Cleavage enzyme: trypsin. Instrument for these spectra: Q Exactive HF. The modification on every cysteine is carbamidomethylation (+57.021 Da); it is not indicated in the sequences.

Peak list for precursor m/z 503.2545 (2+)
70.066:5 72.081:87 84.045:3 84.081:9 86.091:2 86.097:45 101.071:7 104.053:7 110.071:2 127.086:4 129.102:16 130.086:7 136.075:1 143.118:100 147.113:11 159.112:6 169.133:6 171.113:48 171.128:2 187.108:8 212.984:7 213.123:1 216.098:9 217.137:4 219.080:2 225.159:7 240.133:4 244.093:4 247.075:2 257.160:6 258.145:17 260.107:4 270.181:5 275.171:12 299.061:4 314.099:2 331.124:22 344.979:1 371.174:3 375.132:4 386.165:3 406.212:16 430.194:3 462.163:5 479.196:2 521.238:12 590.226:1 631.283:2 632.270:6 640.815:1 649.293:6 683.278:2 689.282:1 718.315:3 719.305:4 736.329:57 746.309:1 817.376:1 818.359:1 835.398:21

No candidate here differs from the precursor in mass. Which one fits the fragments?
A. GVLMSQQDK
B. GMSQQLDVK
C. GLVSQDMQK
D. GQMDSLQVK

Best fit: C

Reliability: 99%
Identified fragments: 147.113 y1, 275.171 y2, 406.212 y3, 521.238 y4, 649.293 y5, 736.329 y6, 835.398 y7, 171.113 b2, 270.181 b3, 129.102 y1-18, 130.086 y1-17, 257.160 y2-18, 258.145 y2-17, 631.283 y5-18, 632.270 y5-17, 718.315 y6-18, 719.305 y6-17, 143.118 a2, 159.112 int. VS-28, 187.108 int. VS, 216.098 int. SQ, 219.080 int. DM-28, 244.093 int. QD, 247.075 int. DM, 260.107 int. MQ, 331.124 int. SQD, 375.132 int. QDM, 430.194 int. VSQD, 462.163 int. SQDM, 72.081 V immonium, 84.045 Q-17 immonium, 84.081 K-17 immonium, 86.097 L/I immonium, 101.071 Q immonium, 104.053 M immonium